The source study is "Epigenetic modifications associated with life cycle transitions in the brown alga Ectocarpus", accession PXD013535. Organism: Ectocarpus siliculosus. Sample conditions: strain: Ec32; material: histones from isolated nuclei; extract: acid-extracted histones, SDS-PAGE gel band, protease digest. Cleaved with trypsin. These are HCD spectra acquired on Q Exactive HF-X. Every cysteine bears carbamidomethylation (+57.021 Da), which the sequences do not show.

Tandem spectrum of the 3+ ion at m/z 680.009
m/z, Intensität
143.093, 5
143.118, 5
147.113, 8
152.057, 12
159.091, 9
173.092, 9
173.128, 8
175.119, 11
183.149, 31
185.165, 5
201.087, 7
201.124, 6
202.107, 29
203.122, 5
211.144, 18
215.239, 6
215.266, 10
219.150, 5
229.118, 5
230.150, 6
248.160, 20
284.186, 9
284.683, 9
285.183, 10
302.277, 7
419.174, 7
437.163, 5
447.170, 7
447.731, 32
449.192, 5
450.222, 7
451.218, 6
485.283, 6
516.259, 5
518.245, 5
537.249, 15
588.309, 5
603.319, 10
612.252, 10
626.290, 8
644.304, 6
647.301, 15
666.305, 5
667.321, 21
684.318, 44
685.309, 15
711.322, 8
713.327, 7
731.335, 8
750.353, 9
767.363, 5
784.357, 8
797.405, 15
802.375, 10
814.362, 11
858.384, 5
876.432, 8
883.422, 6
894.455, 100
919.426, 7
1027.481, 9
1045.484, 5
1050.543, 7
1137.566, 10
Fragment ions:
y8	894.455
y6	684.318
y8^2+	447.731
internal PL-28	183.149
y2	248.160
internal PL	211.144
internal PLFSSD	647.301
y5	537.249
y7	797.405
y11	1137.566
b8	802.375
a2	173.092
b11-18	1027.481
immonium W	159.091
b8-18	784.357
b7	731.335
b6-18	626.290
y1	147.113
b7-18	713.327
y10	1050.543
b2	201.087
y4	450.222
y2-18	230.150
b6	644.304
b9-18	883.422
internal FSSD	437.163
b11	1045.484
y6-18	666.305
Putative peptide: AEGTWVSAVSGVPLFSSDTK, 99%
Modified residues: none
Formula: C91H140N22O31
Share of listed intensity explained: 59%
Bonds covered: 14 of 19
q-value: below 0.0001
Protein match: Peptide-methionine (R)-S-oxide reductase (Esi_0075_0020, D7G6H6)
Residues: 140-159
Neutral mass: 2037.005 Da
Order taken from the database: A1-E2, G3-V6, S17-D18